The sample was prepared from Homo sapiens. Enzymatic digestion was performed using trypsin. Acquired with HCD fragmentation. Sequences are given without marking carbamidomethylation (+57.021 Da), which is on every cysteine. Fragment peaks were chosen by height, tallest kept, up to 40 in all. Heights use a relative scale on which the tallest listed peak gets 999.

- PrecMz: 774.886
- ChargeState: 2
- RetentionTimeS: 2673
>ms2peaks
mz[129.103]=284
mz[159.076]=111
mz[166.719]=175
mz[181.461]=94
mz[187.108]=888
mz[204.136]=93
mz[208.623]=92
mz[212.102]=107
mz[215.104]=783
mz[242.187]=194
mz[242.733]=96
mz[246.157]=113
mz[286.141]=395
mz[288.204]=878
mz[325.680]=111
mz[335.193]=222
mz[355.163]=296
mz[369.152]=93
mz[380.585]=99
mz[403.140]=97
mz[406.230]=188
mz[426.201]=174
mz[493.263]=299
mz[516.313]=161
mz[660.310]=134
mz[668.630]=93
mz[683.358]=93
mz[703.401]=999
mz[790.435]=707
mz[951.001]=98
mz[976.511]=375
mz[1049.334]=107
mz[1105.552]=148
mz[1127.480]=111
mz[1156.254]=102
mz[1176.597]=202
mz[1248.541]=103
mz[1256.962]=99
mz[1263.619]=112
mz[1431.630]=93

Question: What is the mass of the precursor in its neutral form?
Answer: Taking the proton mass 1.00728 off the m/z and then multiplying by 2 gives 1547.757 Da.

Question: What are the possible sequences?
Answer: DVASAQ(deam)WSPLSATSK
Chance of being right: 0.99
Other candidates: none in contention

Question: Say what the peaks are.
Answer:
mz,ion
129.103,y1-H2O
159.076,internal AS
187.108,a2
215.104,b2
286.141,b3
335.193,y3
355.163,b4-H2O
406.230,y4
426.201,b5-H2O
493.263,y5
703.401,y7
790.435,y8
976.511,y9
1105.552,y10
1176.597,y11
1263.619,y12

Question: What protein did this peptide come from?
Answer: Titin (TTN, Q8WZ42), residues 18277 to 18291.

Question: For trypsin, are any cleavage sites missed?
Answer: Missed sites: 0.